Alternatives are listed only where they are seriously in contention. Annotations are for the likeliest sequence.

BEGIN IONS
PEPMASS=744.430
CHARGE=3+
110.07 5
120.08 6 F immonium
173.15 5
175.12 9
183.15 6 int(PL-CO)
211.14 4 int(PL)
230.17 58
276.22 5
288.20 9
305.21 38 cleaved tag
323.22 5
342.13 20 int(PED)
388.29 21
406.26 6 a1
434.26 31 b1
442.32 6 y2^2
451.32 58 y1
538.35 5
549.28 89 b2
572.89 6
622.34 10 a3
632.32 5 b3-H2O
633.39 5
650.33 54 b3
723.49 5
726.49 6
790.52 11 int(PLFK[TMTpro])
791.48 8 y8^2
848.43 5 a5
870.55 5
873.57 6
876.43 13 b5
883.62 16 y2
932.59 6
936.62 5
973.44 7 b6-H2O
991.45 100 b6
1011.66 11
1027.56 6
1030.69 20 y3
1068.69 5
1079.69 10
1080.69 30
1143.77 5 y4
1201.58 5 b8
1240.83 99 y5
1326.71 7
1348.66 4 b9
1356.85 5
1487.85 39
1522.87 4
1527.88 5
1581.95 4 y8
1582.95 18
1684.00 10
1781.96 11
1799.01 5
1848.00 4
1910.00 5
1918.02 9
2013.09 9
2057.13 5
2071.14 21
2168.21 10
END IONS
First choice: [TMTpro]-EDTPEDPLFK[TMTpro]K[TMTpro] - confident
Modifications: a TMTpro tag on the N-terminus, a TMTpro tag on K10 and a TMTpro tag on K11
Molecular formula: C83[13C]21H166N16[15N]6O30
Explained intensity: 61%
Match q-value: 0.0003
Protein match: Dehydrogenase/reductase SDR family member 1 (Dhrs1, Q99L04)
Residues: 208-218
Measured neutral mass: 2230.268 Da
Order taken from the database: P4-E5

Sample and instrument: This sample is of Mus musculus origin. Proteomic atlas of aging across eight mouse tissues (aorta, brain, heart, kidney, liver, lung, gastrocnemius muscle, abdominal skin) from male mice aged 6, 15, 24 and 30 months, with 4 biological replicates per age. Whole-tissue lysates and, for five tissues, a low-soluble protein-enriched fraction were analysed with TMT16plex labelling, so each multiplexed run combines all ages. Sample conditions: strain: C57BL/6J; genotype: wild type; mixed in run: ages 6, 15, 24 and 30 months. Protein digestion was performed with trypsin. Instrument | Orbitrap Fusion Lumos.